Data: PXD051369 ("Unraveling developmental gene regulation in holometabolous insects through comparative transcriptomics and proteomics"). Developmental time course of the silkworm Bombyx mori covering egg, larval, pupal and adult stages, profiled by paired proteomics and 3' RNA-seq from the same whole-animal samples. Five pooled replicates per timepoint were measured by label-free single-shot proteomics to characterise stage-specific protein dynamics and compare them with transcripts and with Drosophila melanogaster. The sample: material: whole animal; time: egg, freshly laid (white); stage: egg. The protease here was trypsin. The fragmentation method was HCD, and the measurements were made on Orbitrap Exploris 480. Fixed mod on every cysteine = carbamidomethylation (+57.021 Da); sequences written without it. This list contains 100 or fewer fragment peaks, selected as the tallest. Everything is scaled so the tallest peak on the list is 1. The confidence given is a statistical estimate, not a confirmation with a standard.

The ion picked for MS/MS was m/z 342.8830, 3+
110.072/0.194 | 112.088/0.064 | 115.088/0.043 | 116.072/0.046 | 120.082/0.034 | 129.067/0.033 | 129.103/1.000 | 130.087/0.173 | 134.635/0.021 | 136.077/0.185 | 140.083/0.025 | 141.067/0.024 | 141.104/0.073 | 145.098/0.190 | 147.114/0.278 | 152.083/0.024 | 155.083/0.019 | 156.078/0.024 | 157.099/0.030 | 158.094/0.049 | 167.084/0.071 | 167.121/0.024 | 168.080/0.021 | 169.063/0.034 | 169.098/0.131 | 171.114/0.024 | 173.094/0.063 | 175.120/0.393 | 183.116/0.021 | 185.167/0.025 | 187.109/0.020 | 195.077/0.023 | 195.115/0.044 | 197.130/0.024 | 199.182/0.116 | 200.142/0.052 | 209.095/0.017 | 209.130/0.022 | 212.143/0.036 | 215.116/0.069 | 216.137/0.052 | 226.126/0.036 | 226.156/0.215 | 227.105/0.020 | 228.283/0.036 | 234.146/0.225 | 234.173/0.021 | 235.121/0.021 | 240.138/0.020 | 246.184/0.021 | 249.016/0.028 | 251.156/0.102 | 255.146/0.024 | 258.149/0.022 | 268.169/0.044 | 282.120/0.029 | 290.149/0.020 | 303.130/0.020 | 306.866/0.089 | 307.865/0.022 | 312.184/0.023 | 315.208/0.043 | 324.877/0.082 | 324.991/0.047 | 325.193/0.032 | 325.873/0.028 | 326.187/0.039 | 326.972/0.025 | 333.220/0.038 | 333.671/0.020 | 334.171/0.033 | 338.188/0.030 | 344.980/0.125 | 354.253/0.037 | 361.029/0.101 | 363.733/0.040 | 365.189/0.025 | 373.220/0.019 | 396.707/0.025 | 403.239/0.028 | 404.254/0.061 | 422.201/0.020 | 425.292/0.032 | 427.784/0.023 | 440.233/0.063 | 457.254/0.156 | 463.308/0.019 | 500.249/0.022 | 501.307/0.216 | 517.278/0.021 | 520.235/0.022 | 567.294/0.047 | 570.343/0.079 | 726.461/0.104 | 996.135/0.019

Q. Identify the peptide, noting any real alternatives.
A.
1. TAKPKPAVSK | 99%

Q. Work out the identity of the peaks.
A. y1-H2O 129.103; y1 147.114; y2 234.146; y5 501.307; a2 145.098; y1-NH3 130.087; y7 726.461; y5++ 251.156; b2 173.094; y4 404.254; y2-H2O 216.137; internal PAV 268.169; y6++ 315.208; y7++ 363.733; y3 333.220; internal KPK 354.253; internal AKPK 425.292; y8++ 427.784; internal AVS 258.149; internal AVS-H2O 240.138; y9++ 463.308; b2-H2O 155.083

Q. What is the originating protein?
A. Ribosomal protein L23A (RpL23A, Q5UAR5), residues 183 to 192.

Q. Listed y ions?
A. y1, y2, y3, y4, y5, y6, y7, y8 and y9.